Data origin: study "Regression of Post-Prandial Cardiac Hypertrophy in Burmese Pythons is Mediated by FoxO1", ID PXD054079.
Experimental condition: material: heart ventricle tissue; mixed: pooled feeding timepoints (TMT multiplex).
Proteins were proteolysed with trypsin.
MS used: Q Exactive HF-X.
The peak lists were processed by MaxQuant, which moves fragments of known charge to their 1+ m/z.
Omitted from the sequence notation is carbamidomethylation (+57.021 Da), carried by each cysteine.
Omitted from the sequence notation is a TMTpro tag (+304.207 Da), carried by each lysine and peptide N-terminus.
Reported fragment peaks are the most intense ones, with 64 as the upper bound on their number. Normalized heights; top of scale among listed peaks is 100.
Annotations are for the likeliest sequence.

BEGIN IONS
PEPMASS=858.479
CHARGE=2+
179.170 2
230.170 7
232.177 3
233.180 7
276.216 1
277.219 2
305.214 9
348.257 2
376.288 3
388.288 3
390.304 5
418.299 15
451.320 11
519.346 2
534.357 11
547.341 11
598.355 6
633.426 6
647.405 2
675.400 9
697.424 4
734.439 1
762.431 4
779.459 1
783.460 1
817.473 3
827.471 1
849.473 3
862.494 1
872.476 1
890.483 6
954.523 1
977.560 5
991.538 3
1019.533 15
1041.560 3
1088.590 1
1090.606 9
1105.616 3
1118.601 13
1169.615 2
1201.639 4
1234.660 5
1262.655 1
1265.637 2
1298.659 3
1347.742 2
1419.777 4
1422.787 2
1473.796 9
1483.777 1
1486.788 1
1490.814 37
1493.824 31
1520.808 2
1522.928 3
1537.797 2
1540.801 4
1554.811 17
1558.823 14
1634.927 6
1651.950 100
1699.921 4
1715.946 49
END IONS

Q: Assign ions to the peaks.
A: 305.214 [tag ion] | 390.304 [a_1] | 418.299 [b_1] | 451.320 [y_1] | 519.346 [a_2] | 534.357 [y_2-CH4SO] | 547.341 [b_2] | 598.355 [y_2] | 633.426 [y_3-CH4SO] | 647.405 [a_3] | 675.400 [b_3] | 697.424 [y_3] | 734.439 [a_4] | 762.431 [b_4] | 849.473 [parent-H2O++] | 862.494 [a_5] | 872.476 [b_5-H2O] | 890.483 [b_5] | 954.523 [y_5] | 977.560 [y_6-CH4SO] | 991.538 [a_6] | 1019.533 [b_6] | 1041.560 [y_6] | 1090.606 [a_7] | 1105.616 [y_7-CH4SO] | 1118.601 [b_7] | 1169.615 [y_7] | 1201.639 [b_8-CH4SO] | 1234.660 [y_8-CH4SO] | 1265.637 [b_8] | 1298.659 [y_8] | 1715.946 [parent]

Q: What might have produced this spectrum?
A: LEQSQEVM[+15.9949]K - very strong, 99%

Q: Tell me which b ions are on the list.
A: b1, b2, b3, b4, b5, b6, b7 and b8.

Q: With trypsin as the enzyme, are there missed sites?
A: There are none.

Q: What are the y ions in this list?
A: y1, y2, y3, y5, y6, y7 and y8.